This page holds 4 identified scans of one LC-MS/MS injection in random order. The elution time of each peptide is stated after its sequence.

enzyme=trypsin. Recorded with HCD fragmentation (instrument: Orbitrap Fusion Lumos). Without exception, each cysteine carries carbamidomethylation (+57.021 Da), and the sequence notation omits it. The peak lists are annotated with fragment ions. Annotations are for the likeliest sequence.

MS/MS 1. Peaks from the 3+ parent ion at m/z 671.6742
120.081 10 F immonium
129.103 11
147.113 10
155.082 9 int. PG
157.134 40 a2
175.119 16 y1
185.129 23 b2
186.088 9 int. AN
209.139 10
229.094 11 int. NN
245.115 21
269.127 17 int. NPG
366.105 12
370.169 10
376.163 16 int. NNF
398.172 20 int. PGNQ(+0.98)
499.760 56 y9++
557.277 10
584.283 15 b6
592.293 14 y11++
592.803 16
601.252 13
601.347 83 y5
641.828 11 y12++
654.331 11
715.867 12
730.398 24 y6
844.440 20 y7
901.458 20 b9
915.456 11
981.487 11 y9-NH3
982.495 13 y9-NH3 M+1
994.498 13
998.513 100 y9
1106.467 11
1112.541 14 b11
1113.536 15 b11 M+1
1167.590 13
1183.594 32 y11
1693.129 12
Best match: IAGNNNFVANPGNQ(+0.98)PSNKR [90%]; or IAGNNNFVANPGN(+0.98)QPSNKR [5%]
The site of the modification is ambiguous.
RT (min): 37.4

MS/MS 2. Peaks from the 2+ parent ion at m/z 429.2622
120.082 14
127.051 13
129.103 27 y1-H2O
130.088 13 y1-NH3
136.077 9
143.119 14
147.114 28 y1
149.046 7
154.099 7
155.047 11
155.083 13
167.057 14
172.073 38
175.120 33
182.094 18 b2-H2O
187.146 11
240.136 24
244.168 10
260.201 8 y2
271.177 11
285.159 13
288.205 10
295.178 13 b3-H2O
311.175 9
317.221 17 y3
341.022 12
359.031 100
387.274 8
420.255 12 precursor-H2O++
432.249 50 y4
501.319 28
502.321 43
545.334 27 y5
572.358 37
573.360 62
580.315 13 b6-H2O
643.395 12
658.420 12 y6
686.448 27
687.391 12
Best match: QAIIN(+0.98)GIK [99%]
RT (min): 43.1

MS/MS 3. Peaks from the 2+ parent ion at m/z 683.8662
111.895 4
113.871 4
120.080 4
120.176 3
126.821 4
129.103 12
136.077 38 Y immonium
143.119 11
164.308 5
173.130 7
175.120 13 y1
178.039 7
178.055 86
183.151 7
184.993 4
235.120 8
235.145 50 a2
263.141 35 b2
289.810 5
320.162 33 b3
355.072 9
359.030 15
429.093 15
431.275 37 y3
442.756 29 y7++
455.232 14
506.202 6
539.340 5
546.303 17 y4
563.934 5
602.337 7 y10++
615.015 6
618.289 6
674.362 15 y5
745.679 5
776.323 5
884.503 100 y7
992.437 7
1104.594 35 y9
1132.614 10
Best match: YVGYPLQN(+0.98)QKR [90%]; or YVGYPLQNQ(+0.98)KR [10%]
The site of the modification is ambiguous.
RT (min): 41.0

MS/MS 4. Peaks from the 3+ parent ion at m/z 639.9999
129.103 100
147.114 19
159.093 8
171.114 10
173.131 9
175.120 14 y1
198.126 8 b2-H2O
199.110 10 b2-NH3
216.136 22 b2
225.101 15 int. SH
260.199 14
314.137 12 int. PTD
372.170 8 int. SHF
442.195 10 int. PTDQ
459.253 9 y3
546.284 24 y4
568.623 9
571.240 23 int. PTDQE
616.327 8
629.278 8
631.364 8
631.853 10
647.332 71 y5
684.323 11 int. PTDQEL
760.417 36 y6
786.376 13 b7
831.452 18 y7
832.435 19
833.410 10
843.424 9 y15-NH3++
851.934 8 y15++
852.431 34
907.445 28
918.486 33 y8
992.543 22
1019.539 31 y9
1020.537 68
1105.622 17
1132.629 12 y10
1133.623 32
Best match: SKPTDQELTSAITSHFR [98%]
RT (min): 54.8